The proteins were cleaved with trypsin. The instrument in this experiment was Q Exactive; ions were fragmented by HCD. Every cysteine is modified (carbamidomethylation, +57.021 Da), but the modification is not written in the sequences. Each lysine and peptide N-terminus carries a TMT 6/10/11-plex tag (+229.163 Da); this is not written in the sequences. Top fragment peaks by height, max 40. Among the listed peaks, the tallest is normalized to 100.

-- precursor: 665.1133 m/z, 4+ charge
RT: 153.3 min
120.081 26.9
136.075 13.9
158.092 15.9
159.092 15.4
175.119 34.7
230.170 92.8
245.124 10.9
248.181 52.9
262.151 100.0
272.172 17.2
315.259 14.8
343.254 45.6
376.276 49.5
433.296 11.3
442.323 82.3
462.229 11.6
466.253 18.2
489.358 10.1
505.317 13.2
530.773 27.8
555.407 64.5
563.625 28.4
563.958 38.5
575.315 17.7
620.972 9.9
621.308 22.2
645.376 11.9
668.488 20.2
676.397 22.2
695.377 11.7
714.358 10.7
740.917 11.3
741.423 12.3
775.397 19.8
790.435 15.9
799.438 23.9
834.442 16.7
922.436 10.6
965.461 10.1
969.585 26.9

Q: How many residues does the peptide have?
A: 21 residues.

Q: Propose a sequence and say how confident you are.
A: LVIIEGDLERTEERAELAESR
Assignment confidence: very high

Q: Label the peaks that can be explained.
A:
262.15 y2
230.17 intact tag
442.32 b2
555.41 b3
343.25 b1
563.96 y14^3+i
175.12 y1
563.63 y14^3
530.77 y9^2
969.59 b7
668.49 b4
775.40 y7
466.25 y8^2
575.32 y5
158.09 y1-NH3
315.26 a1
462.23 y4
245.12 y2-NH3
922.44 y16-NH3^2
620.97 y16^3

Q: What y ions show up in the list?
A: y1, y2, y4, y5, y7, y8, y9, y14 and y16.

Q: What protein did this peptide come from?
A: Isoform 2 of Tropomyosin alpha-3 chain (TPM3, P06753-2), residues 133 to 153; the same sequence is also encoded elsewhere (other genes: 1).

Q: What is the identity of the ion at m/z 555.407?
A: You are looking at b3 at m/z 555.407, which corresponds to the first 3 residues (LVI), charge 1+.